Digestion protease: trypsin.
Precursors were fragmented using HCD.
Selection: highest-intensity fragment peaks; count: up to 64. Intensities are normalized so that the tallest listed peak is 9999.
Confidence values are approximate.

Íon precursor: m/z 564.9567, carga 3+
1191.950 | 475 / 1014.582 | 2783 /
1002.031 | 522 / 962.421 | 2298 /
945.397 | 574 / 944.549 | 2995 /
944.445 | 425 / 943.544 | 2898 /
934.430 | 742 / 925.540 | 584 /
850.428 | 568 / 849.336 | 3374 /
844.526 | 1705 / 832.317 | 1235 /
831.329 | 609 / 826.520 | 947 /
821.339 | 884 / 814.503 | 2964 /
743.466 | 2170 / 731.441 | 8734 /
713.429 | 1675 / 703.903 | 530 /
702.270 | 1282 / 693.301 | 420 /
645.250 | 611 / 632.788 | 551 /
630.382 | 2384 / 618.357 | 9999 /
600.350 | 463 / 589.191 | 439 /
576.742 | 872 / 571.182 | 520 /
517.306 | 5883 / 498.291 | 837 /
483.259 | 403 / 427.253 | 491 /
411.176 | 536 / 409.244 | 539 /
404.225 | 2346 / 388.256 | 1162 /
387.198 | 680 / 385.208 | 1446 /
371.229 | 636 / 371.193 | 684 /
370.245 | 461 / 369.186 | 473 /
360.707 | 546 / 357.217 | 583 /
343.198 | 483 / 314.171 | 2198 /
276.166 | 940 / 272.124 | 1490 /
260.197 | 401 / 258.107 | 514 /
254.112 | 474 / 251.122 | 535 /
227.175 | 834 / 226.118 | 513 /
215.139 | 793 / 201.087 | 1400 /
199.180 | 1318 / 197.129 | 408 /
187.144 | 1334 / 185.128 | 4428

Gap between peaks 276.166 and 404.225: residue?
Taking the difference yields 128.059, in agreement with glutamine (Q), residue mass 128.059.

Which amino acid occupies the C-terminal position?
Arginine, written R.

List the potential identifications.
DKDGNDGFILTLQTR
Confidence in the match: firm

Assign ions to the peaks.
276.166  y2
404.225  y3
517.306  y4
618.357  y5
731.441  y6
844.526  y7
645.250  b6
702.270  b7
849.336  b8
962.421  b9
387.198  y3-NH3
600.350  y5-H2O
713.429  y6-H2O
357.217  y6-H2O^2
826.520  y7-H2O
226.118  b2-H2O
831.329  b8-H2O
832.317  b8-NH3
945.397  b9-NH3
821.339  a8
934.430  a9
187.144  internal LT-CO
197.129  internal LT-H2O
199.180  internal IL-CO
215.139  internal LT
227.175  internal IL
343.198  internal TLQ
Probable co-eluting peptide: IAEALIEQLK, 2+, precursor 564.34. Ions: b2 185.128, y2 260.197, b3 314.171, b4 385.208, y3 388.256, b5 498.291, y5 630.382, y6 743.466, y7 814.503, y8 943.544, y9 1014.582